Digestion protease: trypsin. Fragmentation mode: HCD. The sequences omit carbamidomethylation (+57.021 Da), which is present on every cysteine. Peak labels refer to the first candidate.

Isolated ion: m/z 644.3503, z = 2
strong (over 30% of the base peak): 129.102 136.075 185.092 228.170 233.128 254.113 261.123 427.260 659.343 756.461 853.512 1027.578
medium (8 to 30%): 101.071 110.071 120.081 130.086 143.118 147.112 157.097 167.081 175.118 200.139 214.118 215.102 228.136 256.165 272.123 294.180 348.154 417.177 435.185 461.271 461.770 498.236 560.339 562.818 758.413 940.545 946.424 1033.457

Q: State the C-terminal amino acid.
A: Lysine [K].

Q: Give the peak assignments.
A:
* 147.112 = y1 +K
* 461.271 = y4 +NTV
* 560.339 = y5 +V
* 756.461 = y7 +PV
* 853.512 = y8 +P
* 427.260 = y8++
* 940.545 = y9 +S
* 1027.578 = y10 +S
* 562.818 = y11++ +P
* 261.123 = b2 +YP
* 348.154 = b3 +S
* 435.185 = b4 +S
* 129.102 = y1-H2O
* 130.086 = y1-NH3
* 228.170 = y2-H2O
* 461.770 = y9-H2O++
* 417.177 = b4-H2O
* 233.128 = a2
* 157.097 = int. PS-CO
* 167.081 = int. PS-H2O
* 185.092 = int. PS
* 214.118 = int. VN
* 254.113 = int. PSS-H2O
* 272.123 = int. PSS
* 294.180 = int. PPV
* 136.075 = immonium Y

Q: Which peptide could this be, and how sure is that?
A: YPSSPPVVNTVK - 99%

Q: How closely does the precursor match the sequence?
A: Referenced to the computed m/z of 644.3508, the error is -0.8 ppm.